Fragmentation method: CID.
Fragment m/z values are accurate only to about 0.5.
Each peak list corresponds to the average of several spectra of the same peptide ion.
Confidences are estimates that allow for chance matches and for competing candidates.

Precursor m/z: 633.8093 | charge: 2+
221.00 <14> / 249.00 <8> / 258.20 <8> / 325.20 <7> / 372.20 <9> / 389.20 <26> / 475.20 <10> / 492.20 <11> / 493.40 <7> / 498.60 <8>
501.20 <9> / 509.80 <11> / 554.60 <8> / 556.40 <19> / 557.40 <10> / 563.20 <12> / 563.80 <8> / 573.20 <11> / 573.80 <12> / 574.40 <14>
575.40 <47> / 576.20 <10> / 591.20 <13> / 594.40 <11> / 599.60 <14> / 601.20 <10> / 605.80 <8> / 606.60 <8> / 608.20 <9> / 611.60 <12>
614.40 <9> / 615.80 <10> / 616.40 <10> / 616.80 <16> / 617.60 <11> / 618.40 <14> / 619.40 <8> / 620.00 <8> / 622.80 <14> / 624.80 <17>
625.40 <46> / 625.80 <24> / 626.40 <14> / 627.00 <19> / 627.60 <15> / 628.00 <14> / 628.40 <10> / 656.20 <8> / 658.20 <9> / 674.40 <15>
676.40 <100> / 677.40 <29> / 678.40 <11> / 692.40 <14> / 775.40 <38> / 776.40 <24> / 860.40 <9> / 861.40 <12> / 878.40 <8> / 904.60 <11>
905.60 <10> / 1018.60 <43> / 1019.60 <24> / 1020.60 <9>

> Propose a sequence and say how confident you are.
* TFNEVTWNQK 0.99

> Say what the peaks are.
249.00: b2
258.20: y2-17
372.20: y3-17
389.20: y3
475.20: b4-17
492.20: b4
509.80: y8^2+
574.40: b5-17 or y9-18^2+
575.40: y4
591.20: b5
624.80: precursor-18^2+
674.40: b6-18
676.40: y5
677.40: y5 isotope
692.40: b6
775.40: y6
776.40: y6 isotope
860.40: b7-18
861.40: b7-17
878.40: b7
904.60: y7
1018.60: y8
1019.60: y8 isotope